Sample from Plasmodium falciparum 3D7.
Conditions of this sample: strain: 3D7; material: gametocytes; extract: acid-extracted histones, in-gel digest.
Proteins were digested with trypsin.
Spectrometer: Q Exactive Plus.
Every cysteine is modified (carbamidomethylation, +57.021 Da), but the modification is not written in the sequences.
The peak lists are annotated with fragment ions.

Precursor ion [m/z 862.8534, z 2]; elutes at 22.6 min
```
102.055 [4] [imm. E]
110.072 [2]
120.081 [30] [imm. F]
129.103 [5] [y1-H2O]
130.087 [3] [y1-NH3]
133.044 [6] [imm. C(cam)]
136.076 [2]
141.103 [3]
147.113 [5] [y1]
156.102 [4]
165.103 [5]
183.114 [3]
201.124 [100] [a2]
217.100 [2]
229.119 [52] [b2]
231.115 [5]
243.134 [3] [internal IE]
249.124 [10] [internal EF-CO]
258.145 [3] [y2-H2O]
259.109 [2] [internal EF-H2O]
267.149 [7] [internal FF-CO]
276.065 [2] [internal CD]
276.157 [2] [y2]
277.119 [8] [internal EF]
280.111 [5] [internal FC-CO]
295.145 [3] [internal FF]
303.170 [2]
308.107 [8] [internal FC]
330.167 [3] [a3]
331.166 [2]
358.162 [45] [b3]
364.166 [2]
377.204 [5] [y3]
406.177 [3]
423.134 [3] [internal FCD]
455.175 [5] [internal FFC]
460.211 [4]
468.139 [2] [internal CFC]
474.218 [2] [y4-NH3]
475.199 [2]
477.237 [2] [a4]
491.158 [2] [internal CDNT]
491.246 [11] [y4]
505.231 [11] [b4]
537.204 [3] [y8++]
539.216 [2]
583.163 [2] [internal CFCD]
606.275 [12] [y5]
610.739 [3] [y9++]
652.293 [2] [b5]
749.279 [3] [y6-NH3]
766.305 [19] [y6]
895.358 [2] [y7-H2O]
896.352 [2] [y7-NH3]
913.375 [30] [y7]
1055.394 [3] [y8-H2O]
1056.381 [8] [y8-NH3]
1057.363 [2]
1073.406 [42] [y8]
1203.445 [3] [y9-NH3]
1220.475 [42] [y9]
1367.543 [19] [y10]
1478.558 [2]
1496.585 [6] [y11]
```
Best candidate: DIEFFCFCDNTEK
Probability correct: 99%
Close rivals: none
PTMs: only the fixed ones
Molecular formula: C75H105N17O26S2
Theoretical neutral mass: 1723.6858 Da
Share of listed intensity explained: 93%
Cleavages seen: 11 of 12
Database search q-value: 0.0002
Species: Plasmodium falciparum
Precursor neutral mass: 1723.692 Da
Order taken from the database: D1-I2